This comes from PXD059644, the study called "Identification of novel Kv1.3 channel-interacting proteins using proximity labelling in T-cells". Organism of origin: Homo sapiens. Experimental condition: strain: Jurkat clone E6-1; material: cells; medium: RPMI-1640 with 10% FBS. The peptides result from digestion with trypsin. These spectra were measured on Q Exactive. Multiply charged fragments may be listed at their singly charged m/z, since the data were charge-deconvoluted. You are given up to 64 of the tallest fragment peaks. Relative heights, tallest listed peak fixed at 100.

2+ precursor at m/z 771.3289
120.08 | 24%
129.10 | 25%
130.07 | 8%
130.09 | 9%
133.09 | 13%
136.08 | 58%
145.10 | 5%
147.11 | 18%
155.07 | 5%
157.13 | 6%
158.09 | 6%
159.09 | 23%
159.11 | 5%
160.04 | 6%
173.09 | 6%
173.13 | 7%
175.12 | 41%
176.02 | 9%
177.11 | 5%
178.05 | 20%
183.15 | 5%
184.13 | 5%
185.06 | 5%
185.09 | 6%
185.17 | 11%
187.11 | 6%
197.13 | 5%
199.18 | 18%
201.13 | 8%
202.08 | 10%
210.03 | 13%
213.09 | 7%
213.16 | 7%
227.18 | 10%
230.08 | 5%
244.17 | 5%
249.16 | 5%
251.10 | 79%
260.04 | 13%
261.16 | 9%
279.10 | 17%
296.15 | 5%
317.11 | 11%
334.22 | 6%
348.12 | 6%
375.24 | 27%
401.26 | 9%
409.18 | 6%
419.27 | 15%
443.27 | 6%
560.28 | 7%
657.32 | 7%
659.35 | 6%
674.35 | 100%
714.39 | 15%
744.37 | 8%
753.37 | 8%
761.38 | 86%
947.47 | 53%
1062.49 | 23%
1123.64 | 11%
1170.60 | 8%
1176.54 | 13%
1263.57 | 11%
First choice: DYSNDWSPSDTVR
Confidence: high, 99%
Also possible: -
Mods: none
Elemental formula: C65H92N18O26
Calculated mass: 1540.6430 Da
Matched intensity: 60%
Bonds covered: 8 of 12
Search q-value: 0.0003
Protein's organism: Homo sapiens
Order not shown by the fragments: D1-Y2, P8-D10, T11-V12
Peaks accounted for: {"imm. Y": 136.08, "y1-NH3": 158.09, "imm. W": 159.09, "internal TV-CO": 173.13, "y1": 175.12, "internal SP": 185.09, "internal TV": 201.13, "internal SN": 202.08, "internal ND": 230.08, "a2": 251.10, "b2": 279.10, "internal SND": 317.11, "b3-H2O": 348.12, "y3": 375.24, "y6-NH3": 657.32, "y6": 674.35, "y7": 761.38, "y8": 947.47, "y9": 1062.49, "y10": 1176.54, "y11": 1263.57}